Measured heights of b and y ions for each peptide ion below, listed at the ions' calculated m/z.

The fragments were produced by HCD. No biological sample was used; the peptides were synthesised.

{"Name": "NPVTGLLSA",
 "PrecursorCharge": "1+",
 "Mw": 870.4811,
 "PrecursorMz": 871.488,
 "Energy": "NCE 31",
 "ions": {"782.441": [6, "b8"], "757.445": [7, "y8"], "695.409": [27, "b7"], "582.325": [81, "b6"], "561.324": [8, "y6"], "469.241": [45, "b5"], "412.219": [36, "b4"], "311.171": [100, "b3"], "290.171": [8, "y3"], "212.103": [47, "b2"], "177.087": [4, "y2"]}}

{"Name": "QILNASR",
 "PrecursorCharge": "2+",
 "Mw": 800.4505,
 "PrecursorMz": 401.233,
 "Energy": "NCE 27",
 "ions": {"673.399": [7, "y6"], "627.346": [1, "b6"], "560.315": [100, "y5"], "447.231": [61, "y4"], "355.234": [1, "b3"], "333.188": [23, "y3"], "280.661": [7, "y5++"], "262.151": [10, "y2"], "242.150": [6, "b2"], "224.119": [1, "y4++"], "175.119": [7, "y1"]}}

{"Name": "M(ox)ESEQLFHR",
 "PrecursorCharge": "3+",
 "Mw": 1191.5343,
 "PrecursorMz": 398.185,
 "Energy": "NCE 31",
 "ions": {"829.432": [2, "y6"], "700.389": [11, "y5"], "621.218": [3, "b5"], "572.330": [26, "y4"], "493.160": [6, "b4"], "459.246": [100, "y3"], "458.735": [5, "y7++"], "415.219": [2, "y6++"], "364.117": [6, "b3"], "350.698": [3, "y5++"], "312.178": [72, "y2"], "286.669": [8, "y4++"], "277.085": [10, "b2"], "230.127": [13, "y3++"], "175.119": [61, "y1"], "156.593": [9, "y2++"]}}

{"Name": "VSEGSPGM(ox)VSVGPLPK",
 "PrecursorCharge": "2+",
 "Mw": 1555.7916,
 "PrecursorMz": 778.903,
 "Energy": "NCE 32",
 "ions": {"1457.730": [1, "y15"], "1370.698": [3, "y14"], "1313.641": [1, "b14"], "1241.656": [14, "y13"], "1184.634": [7, "y12"], "1103.504": [1, "b12"], "1097.602": [93, "y11"], "1046.482": [1, "b11"], "1000.550": [18, "y10"], "947.414": [1, "b10"], "943.528": [7, "y9"], "860.382": [2, "b9"], "796.493": [24, "y8"], "761.313": [2, "b8"], "729.369": [2, "y15++"], "697.424": [38, "y7"], "685.853": [1, "y14++"], "621.332": [1, "y13++"], "614.278": [1, "b7"], "610.392": [16, "y6"], "592.821": [12, "y12++"], "549.305": [100, "y11++"], "511.324": [50, "y5"], "500.778": [1, "y10++"], "472.268": [2, "y9++"], "460.204": [6, "b5"], "454.302": [9, "y4"], "373.172": [5, "b4"], "357.250": [2, "y3"], "316.150": [2, "b3"], "244.166": [61, "y2"], "187.108": [14, "b2"], "147.113": [4, "y1"]}}